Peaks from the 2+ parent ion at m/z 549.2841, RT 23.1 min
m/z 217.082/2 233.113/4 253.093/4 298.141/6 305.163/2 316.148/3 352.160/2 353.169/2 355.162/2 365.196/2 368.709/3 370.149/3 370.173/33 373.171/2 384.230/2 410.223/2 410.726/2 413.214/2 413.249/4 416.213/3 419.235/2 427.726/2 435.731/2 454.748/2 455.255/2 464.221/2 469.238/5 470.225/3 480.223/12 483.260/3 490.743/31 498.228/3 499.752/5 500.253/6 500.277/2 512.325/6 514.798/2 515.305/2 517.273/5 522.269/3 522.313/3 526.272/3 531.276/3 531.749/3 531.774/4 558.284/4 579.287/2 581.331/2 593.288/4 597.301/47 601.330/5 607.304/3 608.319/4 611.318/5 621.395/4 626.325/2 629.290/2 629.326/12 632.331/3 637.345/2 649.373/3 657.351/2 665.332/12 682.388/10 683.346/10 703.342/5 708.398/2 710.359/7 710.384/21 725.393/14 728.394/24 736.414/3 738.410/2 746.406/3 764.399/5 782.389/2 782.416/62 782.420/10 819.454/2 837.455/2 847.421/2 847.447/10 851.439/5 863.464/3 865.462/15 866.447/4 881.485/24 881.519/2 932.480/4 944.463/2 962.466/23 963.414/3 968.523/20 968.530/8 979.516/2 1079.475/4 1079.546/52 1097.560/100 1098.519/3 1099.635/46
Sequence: ESVGKGAVHDV (0.99)
Modified residues: none | Chemical formula: C46H76N14O17 | Share of listed intensity explained: 58% | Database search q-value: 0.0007 | Protein match: Dermcidin (DCD, P81605)
Identified fragments: 217.082 (b2+); 233.113 (y2+); 253.093 (internal HD); 298.141 (b3-H2O+); 316.148 (b3+); 352.160 (y3-H2O+); 355.162 (b4-H2O+); 365.196 (internal GAVH); 370.173 (y3+); 373.171 (b4+); 469.238 (y4+); 483.260 (b5-H2O+); 490.743 (b10++); 522.269 (y5-H2O+); 558.284 (b6+); 579.287 (y6-H2O+); 597.301 (y6+); 601.330 (a7+); 611.318 (b7-H2O+); 629.326 (b7+); 710.384 (b8-H2O+); 725.393 (y7+); 728.394 (b8+); 764.399 (y8-H2O+); 782.416 (y8+); 847.447 (b9-H2O+); 881.485 (y9+); 962.466 (b10-H2O+); 968.523 (y10+); 1097.560 (prec+)

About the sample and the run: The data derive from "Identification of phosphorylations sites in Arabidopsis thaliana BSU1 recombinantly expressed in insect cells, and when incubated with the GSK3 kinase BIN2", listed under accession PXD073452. Species: Arabidopsis thaliana. Digestion protease: chymotrypsin.